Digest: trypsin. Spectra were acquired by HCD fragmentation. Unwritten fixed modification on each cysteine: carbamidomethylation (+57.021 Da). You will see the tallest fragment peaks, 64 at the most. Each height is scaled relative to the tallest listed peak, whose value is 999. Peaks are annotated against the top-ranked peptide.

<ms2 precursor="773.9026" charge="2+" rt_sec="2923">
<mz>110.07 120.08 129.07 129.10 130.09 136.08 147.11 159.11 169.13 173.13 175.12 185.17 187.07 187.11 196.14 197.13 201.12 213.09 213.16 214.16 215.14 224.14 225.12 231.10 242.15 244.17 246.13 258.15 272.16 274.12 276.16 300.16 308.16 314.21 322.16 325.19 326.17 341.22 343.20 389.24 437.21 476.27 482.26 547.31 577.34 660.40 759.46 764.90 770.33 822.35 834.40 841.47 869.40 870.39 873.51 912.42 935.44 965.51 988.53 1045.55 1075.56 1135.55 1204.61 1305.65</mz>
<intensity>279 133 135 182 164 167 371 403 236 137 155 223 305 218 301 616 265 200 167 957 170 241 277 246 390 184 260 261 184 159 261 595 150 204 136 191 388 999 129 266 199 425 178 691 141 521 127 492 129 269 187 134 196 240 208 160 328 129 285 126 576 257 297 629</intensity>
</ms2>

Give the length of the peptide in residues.
14 residues in total.

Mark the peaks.
147.11 -> y1 +K, 276.16 -> y2 +E, 389.24 -> y3 +L, 476.27 -> y4 +S, 547.31 -> y5 +A, 660.40 -> y6 +I, 759.46 -> y7 +V, 873.51 -> y8 +N, 988.53 -> y9 +D, 1075.56 -> y10 +S, 1204.61 -> y11 +E, 1305.65 -> y12 +T, 242.15 -> b2 +QL, 343.20 -> b3 +T, 129.10 -> y1-H2O, 130.09 -> y1-NH3, 258.15 -> y2-H2O, 224.14 -> b2-H2O, 225.12 -> b2-NH3, 325.19 -> b3-H2O, 326.17 -> b3-NH3, 770.33 -> b7-H2O, 869.40 -> b8-H2O, 870.39 -> b8-NH3, 214.16 -> a2, 764.90 -> precursor-H2O++, 173.13 -> int(SL-CO), 185.17 -> int(VI-CO), 197.13 -> int(LT-H2O), 201.12 -> int(SL), 213.09 -> int(TE-H2O), 213.16 -> int(VI), 215.14 -> int(LT), 231.10 -> int(TE), 272.16 -> int(IAS)

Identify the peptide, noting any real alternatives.
QLTESDNVIASLEK
Posterior probability: 0.99

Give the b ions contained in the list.
b2 and b3.

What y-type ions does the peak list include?
y1, y2, y3, y4, y5, y6, y7, y8, y9, y10, y11 and y12.